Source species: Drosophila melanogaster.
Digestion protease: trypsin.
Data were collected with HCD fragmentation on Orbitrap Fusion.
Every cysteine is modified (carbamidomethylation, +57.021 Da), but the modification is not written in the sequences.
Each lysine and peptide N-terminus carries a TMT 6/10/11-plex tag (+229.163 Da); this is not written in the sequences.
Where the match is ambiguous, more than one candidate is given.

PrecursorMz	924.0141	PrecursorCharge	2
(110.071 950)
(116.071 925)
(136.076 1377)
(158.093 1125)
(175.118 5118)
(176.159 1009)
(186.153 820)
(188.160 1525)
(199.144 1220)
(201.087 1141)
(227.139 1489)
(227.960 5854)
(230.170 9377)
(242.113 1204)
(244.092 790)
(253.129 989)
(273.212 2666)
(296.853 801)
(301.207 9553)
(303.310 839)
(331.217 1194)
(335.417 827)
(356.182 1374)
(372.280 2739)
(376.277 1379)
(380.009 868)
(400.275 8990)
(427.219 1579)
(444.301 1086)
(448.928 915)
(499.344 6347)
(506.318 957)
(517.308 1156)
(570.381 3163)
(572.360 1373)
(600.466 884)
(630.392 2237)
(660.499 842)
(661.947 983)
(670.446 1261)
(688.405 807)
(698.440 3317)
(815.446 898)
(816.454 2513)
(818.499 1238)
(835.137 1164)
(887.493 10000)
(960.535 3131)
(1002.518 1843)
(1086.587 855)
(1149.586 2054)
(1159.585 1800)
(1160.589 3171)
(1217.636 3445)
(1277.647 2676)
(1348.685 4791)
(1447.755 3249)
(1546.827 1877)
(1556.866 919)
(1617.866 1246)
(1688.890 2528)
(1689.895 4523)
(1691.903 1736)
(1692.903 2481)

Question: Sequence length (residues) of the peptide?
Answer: The peptide is 15 residues long.

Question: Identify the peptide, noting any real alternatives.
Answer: AVVAQFDAGELITQR
Certainty: very strong

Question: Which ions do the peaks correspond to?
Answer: 887.493 = y8 | 301.207 = b1 | 230.170 = whole tag | 400.275 = b2 | 499.344 = b3 | 175.118 = y1 | 1348.685 = y12 | 1217.636 = b10 | 698.440 = b5 | 1447.755 = y13 | 570.381 = b4 | 960.535 = b7 | 372.280 = a2 | 1277.647 = y11 | 273.212 = a1 | 816.454 = y7 | 630.392 = y5 | 1149.586 = y10 | 1546.827 = y14 | 1002.518 = y9 | 670.446 = a5 | 199.144 = int(VV) | 517.308 = y4 | 158.093 = y1-NH3 | 244.092 = int(DAG)